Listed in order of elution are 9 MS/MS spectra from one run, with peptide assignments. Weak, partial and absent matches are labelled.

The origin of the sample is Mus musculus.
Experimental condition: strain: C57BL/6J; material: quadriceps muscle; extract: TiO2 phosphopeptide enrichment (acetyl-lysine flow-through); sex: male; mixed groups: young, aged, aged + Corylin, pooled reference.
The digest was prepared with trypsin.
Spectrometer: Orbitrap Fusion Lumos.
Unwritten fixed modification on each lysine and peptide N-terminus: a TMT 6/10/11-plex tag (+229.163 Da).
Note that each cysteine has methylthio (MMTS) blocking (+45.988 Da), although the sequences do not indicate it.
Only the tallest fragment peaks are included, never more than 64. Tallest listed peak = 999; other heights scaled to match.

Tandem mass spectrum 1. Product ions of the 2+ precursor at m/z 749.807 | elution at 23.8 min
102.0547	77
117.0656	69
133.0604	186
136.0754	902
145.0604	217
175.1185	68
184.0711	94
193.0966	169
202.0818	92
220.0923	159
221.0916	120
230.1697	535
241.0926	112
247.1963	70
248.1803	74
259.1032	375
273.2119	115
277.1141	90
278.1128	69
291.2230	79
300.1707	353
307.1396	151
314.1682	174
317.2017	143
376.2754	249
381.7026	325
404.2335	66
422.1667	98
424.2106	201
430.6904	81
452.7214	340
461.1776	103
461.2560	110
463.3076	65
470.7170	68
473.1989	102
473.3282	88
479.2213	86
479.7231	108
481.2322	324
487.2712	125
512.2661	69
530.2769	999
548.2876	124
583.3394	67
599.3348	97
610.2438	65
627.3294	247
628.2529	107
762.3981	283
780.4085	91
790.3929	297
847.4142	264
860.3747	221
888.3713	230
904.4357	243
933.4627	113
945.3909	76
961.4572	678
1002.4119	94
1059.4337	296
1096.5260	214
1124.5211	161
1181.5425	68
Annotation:
ion	m/z
internal-SG-CO	117.0656
y_2	133.0604
immonium Y	136.0754
internal-SG	145.0604
internal-YG-CO	193.0966
y_3-H2O	202.0818
y_3	220.0923
internal-YG	221.0916
whole tag	230.1697
y_4-H2O	259.1032
y_4	277.1141
internal-YGG	278.1128
b_1	317.2017
b_2	404.2335
y_5-H2O	422.1667
b_3	461.2560
b_4-H3PO4	530.2769
b_4-H2O	610.2438
b_5-H3PO4	627.3294
b_4	628.2529
b_6-H3PO4	790.3929
b_7-H3PO4	847.4142
a_6	860.3747
b_6	888.3713
b_8-H3PO4	904.4357
b_7	945.3909
b_9-H3PO4	961.4572
b_8	1002.4119
b_9	1059.4337
b_10-H3PO4	1124.5211
b_11-H3PO4	1181.5425
Top hit: SSGS[Phospho]PYGGGYGSGG - 0.99

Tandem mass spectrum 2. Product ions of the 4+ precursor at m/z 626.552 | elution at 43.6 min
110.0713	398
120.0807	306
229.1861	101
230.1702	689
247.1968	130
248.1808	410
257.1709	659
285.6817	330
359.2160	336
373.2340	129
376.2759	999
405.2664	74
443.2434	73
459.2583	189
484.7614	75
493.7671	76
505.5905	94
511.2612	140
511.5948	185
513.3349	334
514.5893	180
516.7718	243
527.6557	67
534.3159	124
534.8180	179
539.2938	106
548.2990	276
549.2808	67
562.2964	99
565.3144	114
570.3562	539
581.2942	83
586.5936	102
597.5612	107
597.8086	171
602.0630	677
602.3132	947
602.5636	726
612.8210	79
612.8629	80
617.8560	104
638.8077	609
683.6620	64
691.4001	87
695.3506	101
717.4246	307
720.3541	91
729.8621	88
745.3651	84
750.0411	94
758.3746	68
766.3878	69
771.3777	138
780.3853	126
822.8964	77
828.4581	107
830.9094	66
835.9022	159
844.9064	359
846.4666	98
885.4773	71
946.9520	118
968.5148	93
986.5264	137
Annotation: no assignments
Top hit: no peptide assigned

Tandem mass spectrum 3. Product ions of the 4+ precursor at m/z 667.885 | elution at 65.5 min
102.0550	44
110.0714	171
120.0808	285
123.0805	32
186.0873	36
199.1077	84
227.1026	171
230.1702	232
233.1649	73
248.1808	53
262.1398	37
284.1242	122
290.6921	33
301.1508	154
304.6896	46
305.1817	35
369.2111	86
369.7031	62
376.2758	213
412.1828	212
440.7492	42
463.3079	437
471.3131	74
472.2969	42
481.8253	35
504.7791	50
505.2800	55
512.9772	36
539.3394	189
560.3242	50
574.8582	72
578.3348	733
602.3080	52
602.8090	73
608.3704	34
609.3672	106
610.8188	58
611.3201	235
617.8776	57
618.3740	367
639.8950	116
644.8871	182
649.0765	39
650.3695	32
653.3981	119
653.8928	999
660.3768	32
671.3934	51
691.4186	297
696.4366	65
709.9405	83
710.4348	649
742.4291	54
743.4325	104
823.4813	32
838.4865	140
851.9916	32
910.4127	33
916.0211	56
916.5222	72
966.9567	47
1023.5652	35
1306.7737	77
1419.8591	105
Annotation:
ion	m/z
immonium E	102.0550
immonium F	120.0808
internal-GQ	186.0873
internal-PE-CO	199.1077
internal-PE	227.1026
whole tag	230.1702
internal-PEG	284.1242
internal-SAIP	369.2111
y_1	376.2758
internal-PEGQ	412.1828
y_2	463.3079
b_4(2+)	481.8253
b_5(2+)	539.3394
y_3-H2O	560.3242
b_6(2+)	574.8582
y_3	578.3348
b_7-H2O(2+)	609.3672
b_7(2+)	618.3740
b_8-H2O(2+)	644.8871
b_8(2+)	653.8928
y_4	691.4186
b_9(2+)	710.4348
b_11(2+)	823.4813
y_5	838.4865
b_12(2+)	851.9916
b_13(2+)	916.0211
b_13(2+) M+1	916.5222
y_7	1023.5652
b_8	1306.7737
b_9	1419.8591
Top hit: YKVLN[Deamidated]ASAIPEGQFIDSK - 0.98

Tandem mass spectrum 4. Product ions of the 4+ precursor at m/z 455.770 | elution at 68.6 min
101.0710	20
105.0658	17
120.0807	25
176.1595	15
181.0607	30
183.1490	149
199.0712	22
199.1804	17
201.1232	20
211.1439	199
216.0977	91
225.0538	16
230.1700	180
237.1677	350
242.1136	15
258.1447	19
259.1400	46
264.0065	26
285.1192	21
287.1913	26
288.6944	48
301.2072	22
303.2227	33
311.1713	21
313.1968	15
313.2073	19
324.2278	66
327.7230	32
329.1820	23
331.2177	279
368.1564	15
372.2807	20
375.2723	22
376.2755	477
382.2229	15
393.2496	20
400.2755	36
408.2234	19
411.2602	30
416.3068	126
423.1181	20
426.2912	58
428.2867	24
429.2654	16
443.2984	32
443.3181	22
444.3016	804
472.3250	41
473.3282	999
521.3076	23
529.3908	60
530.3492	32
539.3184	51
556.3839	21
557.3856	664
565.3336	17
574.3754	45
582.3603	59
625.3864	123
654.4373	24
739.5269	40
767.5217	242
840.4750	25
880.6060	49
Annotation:
ion	m/z
immonium Q	101.0710
internal-IP-CO	183.1490
internal-IS	201.1232
internal-IP	211.1439
internal-SQ	216.0977
whole tag	230.1700
y_2(2+)	237.1677
a_1	303.2227
internal-ISQ-H2O	311.1713
internal-IIP	324.2278
internal-ISQ	329.1820
b_1	331.2177
y_1	376.2755
internal-PLIS	411.2602
a_2	416.3068
b_2-H2O	426.2912
b_2	444.3016
y_2	473.3282
a_3	529.3908
internal-PLISQ	539.3184
b_3	557.3856
y_3	574.3754
b_4	654.4373
a_5	739.5269
b_5	767.5217
b_6	880.6060
Top hit: TIIPLISQCTPK isolated at M+2 - 0.85; or TIIPLISQ[Deamidated]CTPK isolated at M+1 - 0.15
A deamidated peptide is hard to tell from a heavier isotope of the unmodified one.

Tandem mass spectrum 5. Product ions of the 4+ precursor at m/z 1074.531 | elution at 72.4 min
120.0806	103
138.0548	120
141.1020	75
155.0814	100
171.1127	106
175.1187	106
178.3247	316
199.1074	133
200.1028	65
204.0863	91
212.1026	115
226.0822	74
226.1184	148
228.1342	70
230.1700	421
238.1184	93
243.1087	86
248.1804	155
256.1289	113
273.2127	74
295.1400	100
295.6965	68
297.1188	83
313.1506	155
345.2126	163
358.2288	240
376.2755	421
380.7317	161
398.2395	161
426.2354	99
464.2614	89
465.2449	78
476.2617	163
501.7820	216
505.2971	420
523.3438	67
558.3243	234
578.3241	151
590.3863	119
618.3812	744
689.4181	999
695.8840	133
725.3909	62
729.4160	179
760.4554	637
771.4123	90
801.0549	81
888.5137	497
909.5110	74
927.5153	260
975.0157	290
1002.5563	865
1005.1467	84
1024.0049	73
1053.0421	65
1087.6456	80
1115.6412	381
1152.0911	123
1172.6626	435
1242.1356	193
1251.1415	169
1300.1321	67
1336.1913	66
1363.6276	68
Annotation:
ion	m/z
immonium F	120.0806
internal-GP	155.0814
internal-LG	171.1127
y_1	175.1187
internal-PT	199.1074
internal-AQ	200.1028
internal-GPA	226.1184
internal-NL	228.1342
whole tag	230.1700
internal-PAS-H2O	238.1184
internal-QN	243.1087
internal-PAS	256.1289
internal-GPAS	313.1506
b_1	358.2288
internal-PASGL	426.2354
y_8(2+)	464.2614
y_4	476.2617
b_2	505.2971
a_3	590.3863
b_3	618.3812
b_4	689.4181
y_13-H3PO4(2+)	695.8840
y_6	729.4160
b_5	760.4554
b_6	888.5137
y_8-H2O	909.5110
y_8	927.5153
y_19-H3PO4(2+)	975.0157
b_7	1002.5563
y_19(2+)	1024.0049
a_8	1087.6456
b_8	1115.6412
b_9	1172.6626
y_25-H3PO4(2+)	1300.1321
Top hit: QFIAAQNLGPASGLPTPTSS[Phospho]PSSSSLPS[Phospho]PLSPTPRPFGR isolated at M+1 - 0.25; or QFIAAQNLGPASGLPTPTSS[Phospho]PSSSSLPSPLS[Phospho]PTPRPFGR isolated at M+1 - 0.20; or QFIAAQNLGPASGLPT[Phospho]PTSSPSSSSLPS[Phospho]PLSPTPRPFGR isolated at M+1 - 0.10; or QFIAAQNLGPASGLPT[Phospho]PTSSPSSSSLPSPLS[Phospho]PTPRPFGR isolated at M+1 - 0.10; or something else - 0.35
Same sequence; the site is what is uncertain.

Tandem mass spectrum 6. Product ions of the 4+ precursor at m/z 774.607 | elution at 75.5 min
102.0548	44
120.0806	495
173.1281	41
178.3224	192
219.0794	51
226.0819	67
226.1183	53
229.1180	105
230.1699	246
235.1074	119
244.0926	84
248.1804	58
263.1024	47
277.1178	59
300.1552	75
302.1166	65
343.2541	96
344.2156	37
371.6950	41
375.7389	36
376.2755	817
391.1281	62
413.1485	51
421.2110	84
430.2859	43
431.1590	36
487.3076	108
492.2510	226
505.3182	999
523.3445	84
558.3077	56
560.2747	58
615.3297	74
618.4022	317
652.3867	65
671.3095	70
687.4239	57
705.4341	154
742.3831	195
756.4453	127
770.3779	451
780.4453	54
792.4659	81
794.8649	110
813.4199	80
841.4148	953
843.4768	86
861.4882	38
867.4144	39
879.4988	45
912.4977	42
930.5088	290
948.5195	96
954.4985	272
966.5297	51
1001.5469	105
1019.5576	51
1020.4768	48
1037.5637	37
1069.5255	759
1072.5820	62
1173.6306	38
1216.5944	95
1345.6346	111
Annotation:
ion	m/z
immonium E	102.0548
immonium F	120.0806
internal-M[Oxidation]A	219.0794
internal-LD	229.1180
whole tag	230.1699
internal-DF-CO	235.1074
internal-DF	263.1024
internal-FE	277.1178
internal-ALD	300.1552
b_1	343.2541
y_4-H2O(2+)	344.2156
y_1	376.2755
y_2-H2O	487.3076
b_2	492.2510
y_2	505.3182
y_3	618.4022
y_4-H2O	687.4239
y_4	705.4341
y_13-NH3(2+)	770.3779
y_5	792.4659
y_6-H2O	861.4882
y_6	879.4988
y_7-H2O	948.5195
y_7	966.5297
y_8-H2O	1019.5576
y_8	1037.5637
Top hit: LCY[Phospho]VALDFEQEM[Oxidation]ATAASSSSLEK isolated at M+2 - 0.85; or something else - 0.15

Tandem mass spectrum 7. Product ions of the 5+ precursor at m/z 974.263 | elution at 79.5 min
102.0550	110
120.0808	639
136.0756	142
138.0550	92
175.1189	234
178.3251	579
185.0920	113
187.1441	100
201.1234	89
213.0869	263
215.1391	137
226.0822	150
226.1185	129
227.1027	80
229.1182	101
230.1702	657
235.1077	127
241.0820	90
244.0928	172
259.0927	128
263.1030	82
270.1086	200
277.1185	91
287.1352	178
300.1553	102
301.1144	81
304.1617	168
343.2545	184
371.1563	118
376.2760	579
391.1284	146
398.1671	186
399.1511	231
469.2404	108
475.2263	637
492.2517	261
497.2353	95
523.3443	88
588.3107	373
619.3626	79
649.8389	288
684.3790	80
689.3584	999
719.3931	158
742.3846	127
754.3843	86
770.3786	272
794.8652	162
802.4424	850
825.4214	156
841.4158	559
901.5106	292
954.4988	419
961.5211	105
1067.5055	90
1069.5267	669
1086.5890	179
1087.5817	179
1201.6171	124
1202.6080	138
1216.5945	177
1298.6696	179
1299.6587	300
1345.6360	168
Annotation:
ion	m/z
immonium E	102.0550
immonium F	120.0808
immonium Y	136.0756
y_1	175.1189
internal-PD-CO	185.0920
internal-IT-CO	187.1441
internal-SL	201.1234
internal-PD	213.0869
internal-IT	215.1391
internal-NE-H2O	226.0822
internal-LD	229.1182
whole tag	230.1702
internal-DF-CO	235.1077
internal-NE	244.0928
internal-DF	263.1030
internal-PDG	270.1086
internal-FE	277.1185
y_2-NH3	287.1352
internal-ALD	300.1553
internal-DGQ	301.1144
y_2	304.1617
b_1	343.2545
internal-PDGQ	398.1671
y_4	475.2263
b_2	492.2517
internal-PDGQV	497.2353
y_5	588.3107
y_12(2+)	649.8389
y_6	689.3584
b_4	754.3843
y_7	802.4424
b_5	825.4214
y_8	901.5106
y_10	1086.5890
y_11	1201.6171
y_12	1298.6696
Top hit: LCYVALDFEQEM[Oxidation]ATAASSSSLEKS[Phospho]YELPDGQVITIGNER isolated at M+2 - 0.15; or LCYVALDFEQEM[Oxidation]ATAAS[Phospho]SSSLEKSYELPDGQVITIGNER isolated at M+2 - 0.15; or LCYVALDFEQEM[Oxidation]ATAASS[Phospho]SSLEKSYELPDGQVITIGNER isolated at M+2 - 0.15; or LCYVALDFEQEM[Oxidation]ATAASSS[Phospho]SLEKSYELPDGQVITIGNER isolated at M+2 - 0.15; or something else - 0.40
Same sequence; the site is what is uncertain.

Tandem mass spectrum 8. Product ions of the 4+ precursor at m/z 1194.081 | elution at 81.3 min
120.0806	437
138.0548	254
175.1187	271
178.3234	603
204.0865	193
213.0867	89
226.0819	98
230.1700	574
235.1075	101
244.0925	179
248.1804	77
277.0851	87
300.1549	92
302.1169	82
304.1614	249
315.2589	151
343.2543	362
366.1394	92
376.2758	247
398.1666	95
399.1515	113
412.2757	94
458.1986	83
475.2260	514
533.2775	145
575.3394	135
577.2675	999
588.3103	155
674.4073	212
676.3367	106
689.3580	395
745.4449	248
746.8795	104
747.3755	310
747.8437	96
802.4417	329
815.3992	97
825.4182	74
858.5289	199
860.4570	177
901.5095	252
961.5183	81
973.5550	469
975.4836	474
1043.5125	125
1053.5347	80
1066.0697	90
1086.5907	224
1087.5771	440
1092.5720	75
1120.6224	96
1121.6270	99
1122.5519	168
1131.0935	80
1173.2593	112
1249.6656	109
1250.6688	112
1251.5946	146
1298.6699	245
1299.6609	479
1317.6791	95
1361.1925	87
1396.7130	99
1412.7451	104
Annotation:
ion	m/z
immonium F	120.0806
y_1	175.1187
whole tag	230.1700
internal-ALD	300.1549
y_2	304.1614
a_1	315.2589
b_1	343.2543
internal-PDGQ[Deamidated]	399.1515
y_4-NH3	458.1986
y_4	475.2260
y_5	588.3103
y_6	689.3580
y_7	802.4417
b_5	825.4182
y_8	901.5095
b_7	1053.5347
y_17-H2O(2+)	1066.0697
y_10	1087.5771
y_12	1299.6609
y_22-H2O(2+)	1317.6791
y_23-H2O(2+)	1361.1925
y_24-H2O(2+)	1396.7130
y_13	1412.7451
Top hit: LCYVALDFENEM[Oxidation]ATAASSSSLEKSYELPDGQ[Deamidated]VITIGNER isolated at M+1 - 0.40; or LCYVALDFEN[Deamidated]EM[Oxidation]ATAASSSSLEKSYELPDGQVITIGNER isolated at M+1 - 0.25; or LCYVALDFENEM[Oxidation]ATAASSSSLEKSYELPDGQVITIGNER isolated at M+2 - 0.20
A deamidated peptide is hard to tell from a heavier isotope of the unmodified one.

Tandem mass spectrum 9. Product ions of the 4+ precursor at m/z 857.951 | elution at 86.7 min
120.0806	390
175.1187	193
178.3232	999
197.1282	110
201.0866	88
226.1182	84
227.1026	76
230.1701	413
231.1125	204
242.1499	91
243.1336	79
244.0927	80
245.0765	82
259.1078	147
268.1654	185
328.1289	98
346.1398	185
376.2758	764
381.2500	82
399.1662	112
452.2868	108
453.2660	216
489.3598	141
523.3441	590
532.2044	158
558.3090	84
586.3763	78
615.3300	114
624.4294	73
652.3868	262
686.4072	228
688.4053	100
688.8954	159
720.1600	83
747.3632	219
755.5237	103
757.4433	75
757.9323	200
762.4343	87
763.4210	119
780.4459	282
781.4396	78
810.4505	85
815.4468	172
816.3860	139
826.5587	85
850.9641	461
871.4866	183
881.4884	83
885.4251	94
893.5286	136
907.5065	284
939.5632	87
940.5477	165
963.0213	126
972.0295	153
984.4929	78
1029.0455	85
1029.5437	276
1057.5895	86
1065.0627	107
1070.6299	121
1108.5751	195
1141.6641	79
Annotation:
ion	m/z
immonium F	120.0806
whole tag	230.1701
internal-PVA	268.1654
y_1	376.2758
internal-LPVA	381.2500
internal-PVAIA	452.2868
b_3-H3PO4	453.2660
y_2	523.3441
y_3	686.4072
b_5	747.3632
y_4	757.4433
b_6-H2O	816.3860
y_5	871.4866
y_7	1057.5895
Top hit: GPS[Phospho]PVSLGN[Deamidated]QDTLPVAIALTESVNAYFK isolated at M+1 - 0.50; or GPS[Phospho]PVSLGNQDTLPVAIALTESVNAYFK isolated at M+2 - 0.30; or GPS[Phospho]PVSLGNQ[Deamidated]DTLPVAIALTESVNAYFK isolated at M+1 - 0.10
A deamidated peptide is hard to tell from a heavier isotope of the unmodified one.